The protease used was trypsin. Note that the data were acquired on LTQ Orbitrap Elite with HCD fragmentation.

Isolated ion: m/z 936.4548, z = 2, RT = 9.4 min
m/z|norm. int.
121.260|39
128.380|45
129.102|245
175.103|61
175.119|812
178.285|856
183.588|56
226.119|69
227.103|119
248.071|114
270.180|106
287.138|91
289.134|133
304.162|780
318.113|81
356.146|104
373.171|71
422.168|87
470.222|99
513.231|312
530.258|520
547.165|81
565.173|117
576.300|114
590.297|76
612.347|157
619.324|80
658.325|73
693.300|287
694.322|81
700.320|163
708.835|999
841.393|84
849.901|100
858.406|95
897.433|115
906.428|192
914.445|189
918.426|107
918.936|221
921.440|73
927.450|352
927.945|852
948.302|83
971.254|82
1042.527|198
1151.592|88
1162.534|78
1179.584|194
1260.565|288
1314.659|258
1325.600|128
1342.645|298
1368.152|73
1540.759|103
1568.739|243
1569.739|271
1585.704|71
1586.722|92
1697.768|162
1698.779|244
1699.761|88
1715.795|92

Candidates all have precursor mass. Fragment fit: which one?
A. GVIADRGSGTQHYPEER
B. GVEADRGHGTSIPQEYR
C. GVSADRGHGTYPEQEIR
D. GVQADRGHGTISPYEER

A, i.e. GVIADRGSGTQHYPEER.

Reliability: almost certain, 99%
Ion assignments:
y1+ 175.119
y2+ 304.162
y4+ 530.258
y11+ 1260.565
y12++ 708.835
y15+ 1715.795
y15++ 858.406
b3+ 270.180
b6+ 612.347
b11+ 1042.527
b12+ 1179.584
b12++ 590.297
b13+ 1342.645
b15+ 1568.739
b16+ 1697.768
y2-NH3+ 287.138
y4-NH3+ 513.231
y12-NH3++ 700.320
y14-NH3+ 1585.704
y15-NH3+ 1698.779
y15-NH3++ 849.901
b10-NH3+ 897.433
a2+ 129.102
a12+ 1151.592
a13+ 1314.659
precursor-H2O++ 927.450
precursor-NH3++ 927.945
internal PE 227.103
internal PEE 356.146
b15+ 13C 1569.739